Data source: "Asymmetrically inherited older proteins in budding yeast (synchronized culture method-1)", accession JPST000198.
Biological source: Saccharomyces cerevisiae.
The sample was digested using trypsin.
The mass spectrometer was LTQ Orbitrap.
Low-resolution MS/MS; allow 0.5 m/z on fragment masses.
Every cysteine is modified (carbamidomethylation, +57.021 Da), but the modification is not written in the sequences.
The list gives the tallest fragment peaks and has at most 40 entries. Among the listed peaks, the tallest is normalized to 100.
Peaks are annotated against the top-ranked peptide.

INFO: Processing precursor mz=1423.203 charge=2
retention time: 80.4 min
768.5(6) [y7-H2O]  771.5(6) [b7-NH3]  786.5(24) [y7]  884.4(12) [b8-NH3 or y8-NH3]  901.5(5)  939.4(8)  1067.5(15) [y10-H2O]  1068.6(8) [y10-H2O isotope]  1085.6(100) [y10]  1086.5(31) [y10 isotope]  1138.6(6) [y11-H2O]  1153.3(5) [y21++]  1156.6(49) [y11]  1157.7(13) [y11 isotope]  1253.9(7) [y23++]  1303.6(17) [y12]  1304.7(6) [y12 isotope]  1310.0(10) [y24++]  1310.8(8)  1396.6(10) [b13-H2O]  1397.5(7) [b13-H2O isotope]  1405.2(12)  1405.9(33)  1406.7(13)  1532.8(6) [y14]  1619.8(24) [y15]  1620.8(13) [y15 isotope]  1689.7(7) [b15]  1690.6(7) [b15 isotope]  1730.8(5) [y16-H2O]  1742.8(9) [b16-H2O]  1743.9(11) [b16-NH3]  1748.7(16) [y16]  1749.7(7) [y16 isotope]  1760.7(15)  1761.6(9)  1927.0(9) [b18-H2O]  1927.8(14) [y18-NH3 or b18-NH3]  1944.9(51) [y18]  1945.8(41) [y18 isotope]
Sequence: IILNSSCLPVESTQFAPSDSNSHTLK
Confidence: high, 90%
PTMs: only the fixed ones
Calculated mass: 2844.3964 Da
Cleavages seen: 11 of 25
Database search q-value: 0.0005
Protein: Coatomer subunit gamma (SEC21, P32074)
Neutral mass: 2844.391 Da
Order not fixed by the main ion series: N4-S5, S6-L8, P9-V10, T13-Q14, P17-D19, S20-K26